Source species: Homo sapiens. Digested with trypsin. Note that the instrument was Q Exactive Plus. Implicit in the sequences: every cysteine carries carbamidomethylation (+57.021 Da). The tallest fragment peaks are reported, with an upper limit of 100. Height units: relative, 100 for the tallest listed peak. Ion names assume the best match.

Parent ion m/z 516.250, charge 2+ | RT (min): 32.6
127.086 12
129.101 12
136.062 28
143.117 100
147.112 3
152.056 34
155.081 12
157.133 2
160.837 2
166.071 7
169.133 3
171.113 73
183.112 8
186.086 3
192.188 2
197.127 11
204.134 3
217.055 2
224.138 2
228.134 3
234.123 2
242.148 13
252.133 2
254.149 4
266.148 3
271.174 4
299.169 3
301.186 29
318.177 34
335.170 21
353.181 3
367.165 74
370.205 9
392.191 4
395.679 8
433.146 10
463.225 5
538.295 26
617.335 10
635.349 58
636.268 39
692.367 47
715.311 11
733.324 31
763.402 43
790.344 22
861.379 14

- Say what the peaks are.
  internal GP-CO (127.086), y1-H2O (129.101), a2 (143.117), y1 (147.112), internal GP (155.081), b2 (171.113), y2 (204.134), b3-H2O (224.138), b3 (242.148), internal GPP (252.133), internal PPA (266.148), a4 (271.174), b4 (299.169), y3 (301.186), y7-H3PO4²⁺ (318.177), y7²⁺ (367.165), y4-H3PO4 (370.205), y8²⁺ (395.679), internal PPAS(ph) (433.146), y6-H3PO4 (538.295), y7-H3PO4 (635.349), y6 (636.268), y8-H3PO4 (692.367), y7-H2O (715.311), y7 (733.324), y9-H3PO4 (763.402), y8 (790.344), y9 (861.379)

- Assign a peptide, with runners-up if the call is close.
  GLAGPPAS(ph)PGK
Posterior probability: 99%